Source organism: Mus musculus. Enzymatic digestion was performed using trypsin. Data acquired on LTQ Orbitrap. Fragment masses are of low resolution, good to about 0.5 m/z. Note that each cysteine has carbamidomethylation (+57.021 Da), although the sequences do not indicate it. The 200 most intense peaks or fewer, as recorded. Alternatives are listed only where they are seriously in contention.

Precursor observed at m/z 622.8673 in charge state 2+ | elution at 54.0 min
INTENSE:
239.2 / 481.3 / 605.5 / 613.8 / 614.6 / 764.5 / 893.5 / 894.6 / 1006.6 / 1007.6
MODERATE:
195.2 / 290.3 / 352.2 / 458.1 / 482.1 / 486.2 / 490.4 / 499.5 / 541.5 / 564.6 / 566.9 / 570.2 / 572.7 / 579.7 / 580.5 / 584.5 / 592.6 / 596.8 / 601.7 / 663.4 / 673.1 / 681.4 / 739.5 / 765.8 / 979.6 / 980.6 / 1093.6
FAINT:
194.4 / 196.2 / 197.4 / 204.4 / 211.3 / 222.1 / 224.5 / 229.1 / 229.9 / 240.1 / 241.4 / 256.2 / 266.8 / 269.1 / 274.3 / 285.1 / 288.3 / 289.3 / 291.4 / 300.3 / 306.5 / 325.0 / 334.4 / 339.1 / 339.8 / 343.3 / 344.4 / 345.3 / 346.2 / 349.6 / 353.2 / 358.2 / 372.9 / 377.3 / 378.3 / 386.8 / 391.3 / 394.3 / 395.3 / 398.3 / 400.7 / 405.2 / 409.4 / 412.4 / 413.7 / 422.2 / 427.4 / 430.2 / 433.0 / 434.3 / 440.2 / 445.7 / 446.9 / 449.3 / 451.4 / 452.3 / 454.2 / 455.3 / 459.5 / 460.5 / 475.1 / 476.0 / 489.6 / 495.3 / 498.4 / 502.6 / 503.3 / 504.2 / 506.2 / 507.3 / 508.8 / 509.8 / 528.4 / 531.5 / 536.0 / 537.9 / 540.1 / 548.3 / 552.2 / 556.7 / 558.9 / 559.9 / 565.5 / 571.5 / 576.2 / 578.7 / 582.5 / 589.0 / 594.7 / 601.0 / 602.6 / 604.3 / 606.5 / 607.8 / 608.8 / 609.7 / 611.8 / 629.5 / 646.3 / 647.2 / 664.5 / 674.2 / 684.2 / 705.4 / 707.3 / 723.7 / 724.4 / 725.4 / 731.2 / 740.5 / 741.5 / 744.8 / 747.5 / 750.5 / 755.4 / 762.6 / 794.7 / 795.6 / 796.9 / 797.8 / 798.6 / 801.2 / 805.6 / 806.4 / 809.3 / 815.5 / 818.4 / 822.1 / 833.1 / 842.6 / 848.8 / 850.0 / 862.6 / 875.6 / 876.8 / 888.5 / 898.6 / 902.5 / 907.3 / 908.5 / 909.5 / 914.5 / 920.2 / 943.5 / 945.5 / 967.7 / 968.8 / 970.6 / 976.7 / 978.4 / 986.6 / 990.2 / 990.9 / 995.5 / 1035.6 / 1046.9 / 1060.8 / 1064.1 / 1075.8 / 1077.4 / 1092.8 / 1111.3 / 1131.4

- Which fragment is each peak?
  y5 564.6 | y6 663.4 | y7 764.5 | y8 893.5 | y9 1006.6 | y10++ 572.7 | b2 239.2 | b3 352.2 | b4 481.3 | b6 681.4 | b8 908.5 | b9 979.6 | b9++ 490.4 | y7-NH3 747.5 | y8-H2O 875.6 | prec-H2O++ 613.8 | b3 iso1 353.2 | y5 iso1 565.5 | y6 iso1 664.5 | y8 iso1 894.6 | b8 iso1 909.5 | b9 iso1 980.6 | y9 iso1 1007.6

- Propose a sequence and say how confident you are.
  THIETVINALK(+6.02) (prob. 99%)

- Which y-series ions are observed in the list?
  y5, y6, y7, y8, y9 and y10.

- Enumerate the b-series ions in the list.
  b2, b3, b4, b6, b8 and b9.